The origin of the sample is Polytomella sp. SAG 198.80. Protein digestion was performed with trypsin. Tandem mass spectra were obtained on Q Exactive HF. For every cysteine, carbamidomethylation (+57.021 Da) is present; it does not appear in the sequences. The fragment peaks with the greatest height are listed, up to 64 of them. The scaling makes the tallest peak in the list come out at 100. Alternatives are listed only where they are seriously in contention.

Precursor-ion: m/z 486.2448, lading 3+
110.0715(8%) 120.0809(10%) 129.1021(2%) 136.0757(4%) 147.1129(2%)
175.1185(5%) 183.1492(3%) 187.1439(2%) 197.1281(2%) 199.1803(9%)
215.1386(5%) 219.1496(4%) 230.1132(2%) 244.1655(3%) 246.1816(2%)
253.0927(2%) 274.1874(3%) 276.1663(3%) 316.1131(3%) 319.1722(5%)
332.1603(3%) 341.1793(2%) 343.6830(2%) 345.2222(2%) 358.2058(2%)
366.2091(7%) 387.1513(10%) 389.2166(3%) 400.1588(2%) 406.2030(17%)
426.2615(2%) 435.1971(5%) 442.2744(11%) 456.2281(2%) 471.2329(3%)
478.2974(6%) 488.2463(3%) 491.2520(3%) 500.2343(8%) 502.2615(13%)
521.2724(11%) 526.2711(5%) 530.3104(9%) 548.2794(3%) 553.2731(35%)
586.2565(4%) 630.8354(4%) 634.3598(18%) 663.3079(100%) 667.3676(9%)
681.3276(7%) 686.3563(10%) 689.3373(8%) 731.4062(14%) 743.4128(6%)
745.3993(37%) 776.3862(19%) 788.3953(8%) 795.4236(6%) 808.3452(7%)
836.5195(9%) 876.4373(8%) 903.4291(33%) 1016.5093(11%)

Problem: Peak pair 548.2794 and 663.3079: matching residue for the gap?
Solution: The gap equals 115.0285 and corresponds to aspartate (D), which has a residue mass of 115.0269.

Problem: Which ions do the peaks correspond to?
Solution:
y1	175.12
y3	319.17
y4	406.20
y5	553.27
y6	681.33
b3	435.20
b4	548.28
b5	663.31
b5^2	332.16
b6	776.39
b8^2	526.27
internal LQF	389.22
Imm-F	120.08
Imm-Y	136.08

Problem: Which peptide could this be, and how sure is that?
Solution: YRDIDLQFSGSR
ID confidence: firm, 99%